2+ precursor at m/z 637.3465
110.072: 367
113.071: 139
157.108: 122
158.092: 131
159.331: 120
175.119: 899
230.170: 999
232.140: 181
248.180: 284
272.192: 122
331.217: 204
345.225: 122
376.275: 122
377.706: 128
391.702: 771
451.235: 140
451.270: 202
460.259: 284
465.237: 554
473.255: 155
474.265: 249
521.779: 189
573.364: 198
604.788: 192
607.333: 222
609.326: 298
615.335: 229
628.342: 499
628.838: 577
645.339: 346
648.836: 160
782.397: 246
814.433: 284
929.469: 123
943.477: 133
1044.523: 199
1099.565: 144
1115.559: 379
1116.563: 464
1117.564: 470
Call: [+229.1629]-TEGQHFLGR (firm, 99%)
Elemental formula: C53[13C]4H89N16[15N]O16; Calculated monoisotopic mass: 1272.6778 Da; Share of listed intensity explained: 62%; Protein match: Acetylornithine aminotransferase (argD, A0A6P1ZEB4); Protein positions: 312-320; Species: Oceanidesulfovibrio marinus; Neutral mass: 1272.678 Da; Order not fixed by the main ion series: G3-Q4
Annotation:
110.072: 367 [immonium H]
113.071: 139 [n/a]
157.108: 122 [y1-H2O]
158.092: 131 [y1-NH3]
159.331: 120 [n/a]
175.119: 899 [y1]
230.170: 999 [whole tag]
232.140: 181 [y2]
248.180: 284 [n/a]
272.192: 122 [n/a]
331.217: 204 [b1]
345.225: 122 [y3]
376.275: 122 [n/a]
377.706: 128 [n/a]
391.702: 771 [b5++]
451.235: 140 [n/a]
451.270: 202 [n/a]
460.259: 284 [b2]
465.237: 554 [b6++]
473.255: 155 [n/a]
474.265: 249 [n/a]
521.779: 189 [b7++]
573.364: 198 [n/a]
604.788: 192 [n/a]
607.333: 222 [n/a]
609.326: 298 [n/a]
615.335: 229 [n/a]
628.342: 499 [parent-H2O++]
628.838: 577 [parent-NH3++]
645.339: 346 [b4]
648.836: 160 [n/a]
782.397: 246 [b5]
814.433: 284 [y7]
929.469: 123 [b6]
943.477: 133 [y8]
1044.523: 199 [n/a]
1099.565: 144 [b8]
1115.559: 379 [n/a]
1116.563: 464 [n/a]
1117.564: 470 [n/a]

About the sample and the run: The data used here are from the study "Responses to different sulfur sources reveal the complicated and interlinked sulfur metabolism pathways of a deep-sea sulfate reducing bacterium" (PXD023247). The sample under study is from Oceanidesulfovibrio marinus. Conditions of this sample: run type: fraction series; strain: CS1; material: cells. The protease here was trypsin. Tandem mass spectra were obtained on Q Exactive Plus by means of HCD fragmentation.